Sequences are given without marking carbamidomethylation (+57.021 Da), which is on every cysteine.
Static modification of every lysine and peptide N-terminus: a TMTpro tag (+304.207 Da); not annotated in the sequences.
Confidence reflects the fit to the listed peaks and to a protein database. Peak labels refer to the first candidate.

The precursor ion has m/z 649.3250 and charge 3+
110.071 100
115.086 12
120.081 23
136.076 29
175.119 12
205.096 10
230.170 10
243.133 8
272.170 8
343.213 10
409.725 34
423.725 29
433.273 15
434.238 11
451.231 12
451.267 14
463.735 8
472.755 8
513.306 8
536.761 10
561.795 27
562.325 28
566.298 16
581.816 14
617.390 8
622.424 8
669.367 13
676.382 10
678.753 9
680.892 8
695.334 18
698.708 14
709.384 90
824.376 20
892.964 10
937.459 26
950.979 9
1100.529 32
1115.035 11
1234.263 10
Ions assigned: 175.119 [y_1 +R], 451.267 [y_3 +LY], 566.298 [y_4 +D], 695.334 [y_5 +E], 824.376 [y_6 +E], 937.459 [y_7 +I], 1100.529 [y_8 +Y], 433.273 [b_1 +Q], 562.325 [b_2 +E], 709.384 [b_3 +F], 423.725 [b_4^2 +H], 561.795 [b_6^2 +YI], 434.238 [y_3-NH3], 243.133 [internal IE], 110.071 [immonium H], 120.081 [immonium F], 136.076 [immonium Y]
Top candidate: QEFHYIEEDLYR
Est. probability: 99%
Formula: C83[13C]7H129N19[15N]2O27 | Calculated mass: 1944.9542 Da | Intensity explained: 66% | Cleavages seen: 10 of 11 | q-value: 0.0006 | Species: Homo sapiens | Order not fixed by the main ion series: L10-Y11

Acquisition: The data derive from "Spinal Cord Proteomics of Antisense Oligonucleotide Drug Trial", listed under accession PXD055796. Sample species: Homo sapiens. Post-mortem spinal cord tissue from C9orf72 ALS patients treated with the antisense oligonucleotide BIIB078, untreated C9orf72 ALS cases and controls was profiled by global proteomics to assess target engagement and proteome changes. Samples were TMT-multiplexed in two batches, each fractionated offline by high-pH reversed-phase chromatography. The sample: run type: fraction series; material: spinal cord tissue; extract: high-pH reversed-phase peptide fraction; fraction: 43. Digestion of the proteins employed trypsin. MS instrument: Orbitrap Astral | fragmentation: HCD.